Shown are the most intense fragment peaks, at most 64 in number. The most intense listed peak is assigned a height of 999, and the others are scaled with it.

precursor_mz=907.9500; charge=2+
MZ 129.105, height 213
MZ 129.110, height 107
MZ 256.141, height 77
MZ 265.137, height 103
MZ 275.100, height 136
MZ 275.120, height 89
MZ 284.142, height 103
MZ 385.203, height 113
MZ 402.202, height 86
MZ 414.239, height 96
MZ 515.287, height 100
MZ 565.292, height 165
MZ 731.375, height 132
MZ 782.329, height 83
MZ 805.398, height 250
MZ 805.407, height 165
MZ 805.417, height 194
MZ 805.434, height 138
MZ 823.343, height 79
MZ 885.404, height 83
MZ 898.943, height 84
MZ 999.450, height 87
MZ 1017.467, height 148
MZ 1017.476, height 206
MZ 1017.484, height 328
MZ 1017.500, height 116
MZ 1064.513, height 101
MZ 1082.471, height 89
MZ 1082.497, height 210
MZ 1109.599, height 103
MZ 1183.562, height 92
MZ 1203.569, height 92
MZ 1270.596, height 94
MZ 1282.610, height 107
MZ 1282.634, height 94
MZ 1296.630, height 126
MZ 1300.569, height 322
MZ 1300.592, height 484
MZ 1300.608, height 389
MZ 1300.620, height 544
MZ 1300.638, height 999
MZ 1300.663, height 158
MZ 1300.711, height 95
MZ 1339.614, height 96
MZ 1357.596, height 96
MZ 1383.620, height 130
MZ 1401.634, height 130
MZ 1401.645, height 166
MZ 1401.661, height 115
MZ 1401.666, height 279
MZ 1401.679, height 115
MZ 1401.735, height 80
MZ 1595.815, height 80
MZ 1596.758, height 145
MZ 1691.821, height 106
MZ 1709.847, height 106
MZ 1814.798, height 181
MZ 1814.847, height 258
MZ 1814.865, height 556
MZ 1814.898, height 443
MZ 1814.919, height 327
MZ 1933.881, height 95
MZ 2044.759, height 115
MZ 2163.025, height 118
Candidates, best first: {"DGKITPWPDSRDLDLS": "strong, 90%"}
Modified residues: none; Elemental formula: C79H123N21O28; Explained intensity: 23%; Cleavages seen: 7 of 15; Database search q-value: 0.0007; Source protein: Cannabinoid receptor 2 (CNR2, P34972); Residues: 343-358; Organism: Homo sapiens; Measured neutral mass: 1813.885 Da
Peak annotations:
- y11, 1300.620
- p, 1814.898
- y9, 1017.484
- y12, 1401.666
- y7, 805.407
- b14, 1596.758
- y11-18, 1282.610
- b15, 1709.847
- b15-18, 1691.821
- b5, 515.287
- b4, 414.239
- y10, 1203.569
- p-18(2+), 898.943

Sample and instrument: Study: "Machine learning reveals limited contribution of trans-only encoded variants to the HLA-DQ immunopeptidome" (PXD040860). Species sampled: Homo sapiens. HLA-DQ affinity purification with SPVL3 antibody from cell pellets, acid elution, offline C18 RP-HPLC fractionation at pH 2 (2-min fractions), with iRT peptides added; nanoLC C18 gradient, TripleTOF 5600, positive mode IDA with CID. The sample: run type: fraction series; strain: IHW09084; material: HLA-homozygous B lymphoblastoid cells; medium: RPMI with 15% fetal bovine serum and sodium pyruvate; extract: HLA-DQ-bound peptides (SPVL3 antibody affinity eluate); fraction: RP-HPLC fraction 21. The peptides under study were measured in the absence of a protease digestion step. The data come from TripleTOF 5600.